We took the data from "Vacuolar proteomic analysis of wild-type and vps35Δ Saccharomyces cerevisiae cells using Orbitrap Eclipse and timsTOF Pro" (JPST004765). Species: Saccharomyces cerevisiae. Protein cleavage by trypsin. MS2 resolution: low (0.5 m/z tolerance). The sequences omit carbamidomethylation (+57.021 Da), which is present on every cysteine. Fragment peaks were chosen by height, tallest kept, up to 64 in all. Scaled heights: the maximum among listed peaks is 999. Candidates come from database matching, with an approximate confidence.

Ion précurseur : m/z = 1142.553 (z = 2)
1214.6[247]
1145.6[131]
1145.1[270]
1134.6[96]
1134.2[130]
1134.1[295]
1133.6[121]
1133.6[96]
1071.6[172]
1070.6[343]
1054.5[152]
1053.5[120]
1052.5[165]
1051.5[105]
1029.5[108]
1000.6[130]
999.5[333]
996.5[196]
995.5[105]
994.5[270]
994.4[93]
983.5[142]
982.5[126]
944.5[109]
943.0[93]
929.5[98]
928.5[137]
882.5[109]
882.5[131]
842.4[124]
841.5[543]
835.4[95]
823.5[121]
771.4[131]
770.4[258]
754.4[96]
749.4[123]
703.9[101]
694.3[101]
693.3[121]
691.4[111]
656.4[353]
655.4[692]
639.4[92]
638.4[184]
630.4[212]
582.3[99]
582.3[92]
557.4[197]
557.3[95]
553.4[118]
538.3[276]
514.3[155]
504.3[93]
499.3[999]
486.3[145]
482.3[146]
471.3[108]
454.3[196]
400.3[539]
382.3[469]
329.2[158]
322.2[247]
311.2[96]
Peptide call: NLTAVGVDASAAYGPSVEEMFR
Match probability: 0.99
Matched intensity: 68%
Bonds covered: 13 of 21
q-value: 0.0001
Species: Saccharomyces cerevisiae
Assignments: y2 at 322.2, y4 at 582.3, y8 at 994.5, y9 at 1051.5, y10 at 1214.6, y18++ at 943.0, b3 at 329.2, b4 at 400.3, b5 at 499.3, b7 at 655.4, b8 at 770.4, b9 at 841.5, b10 at 928.5, b11 at 999.5, b12 at 1070.6, y5-H2O at 693.3, b3-H2O at 311.2, b4-H2O at 382.3, b5-NH3 at 482.3, b6-H2O at 538.3, b7-NH3 at 638.4, b9-H2O at 823.5, b11-NH3 at 982.5, b12-H2O at 1052.5, a5 at 471.3, parent-H2O++ at 1133.6, b7-NH3 iso1 at 639.4, b7 iso1 at 656.4, b8 iso1 at 771.4, b9 iso1 at 842.4, b10 iso1 at 929.5, y8 iso1 at 995.5, b11 iso1 at 1000.6, b12-H2O iso1 at 1053.5, b12 iso1 at 1071.6